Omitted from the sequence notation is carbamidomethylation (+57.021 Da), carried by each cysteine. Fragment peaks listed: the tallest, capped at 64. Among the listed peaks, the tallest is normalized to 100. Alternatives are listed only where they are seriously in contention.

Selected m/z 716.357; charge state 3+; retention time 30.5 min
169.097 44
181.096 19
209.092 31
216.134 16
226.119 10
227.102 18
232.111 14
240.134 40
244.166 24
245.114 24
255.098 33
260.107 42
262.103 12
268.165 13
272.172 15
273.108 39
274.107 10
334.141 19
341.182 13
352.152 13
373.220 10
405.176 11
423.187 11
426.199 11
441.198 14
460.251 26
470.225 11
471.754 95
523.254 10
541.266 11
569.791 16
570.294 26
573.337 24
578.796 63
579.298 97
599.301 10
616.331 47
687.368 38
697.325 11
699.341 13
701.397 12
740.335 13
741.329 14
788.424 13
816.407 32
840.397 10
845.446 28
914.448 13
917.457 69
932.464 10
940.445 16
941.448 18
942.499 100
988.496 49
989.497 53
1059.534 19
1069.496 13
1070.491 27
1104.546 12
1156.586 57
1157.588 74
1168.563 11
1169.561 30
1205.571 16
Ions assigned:
272.172	y2 +PR
373.220	y3 +T
460.251	y4 +S
573.337	y5 +L
701.397	y6 +Q
788.424	y7 +S
845.446	y8 +G
942.499	y9 +P
471.754	y9++
216.134	b2 +SK
932.464	b10
1205.571	b13 +N[Deamidated]GT
599.301	y12-H2O++
541.266	b6-NH3
914.448	b10-H2O
ID: SKSPASTSSVN[Deamidated]GTPGSQLSTPR (very likely)
Modifications: deamidation on N11 | Formula: C87H147N27O36 | Theoretical neutral mass: 2146.0502 Da | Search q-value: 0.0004 | Observed mass: 2146.049 Da | Residues whose order the peaks leave open: S1-K2, S3-V10, N11-T13, P21-R22

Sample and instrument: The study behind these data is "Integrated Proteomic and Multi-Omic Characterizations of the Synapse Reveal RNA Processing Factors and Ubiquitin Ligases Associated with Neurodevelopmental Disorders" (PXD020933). Species in the dataset: Homo sapiens and Mus musculus. Sample conditions: strain: hiPSC-derived induced neurons; material: induced neurons; time: 3 weeks; extract: postsynaptic density fraction. Proteins were cut into peptides with trypsin. MS2 spectra: HCD, acquired on Q Exactive.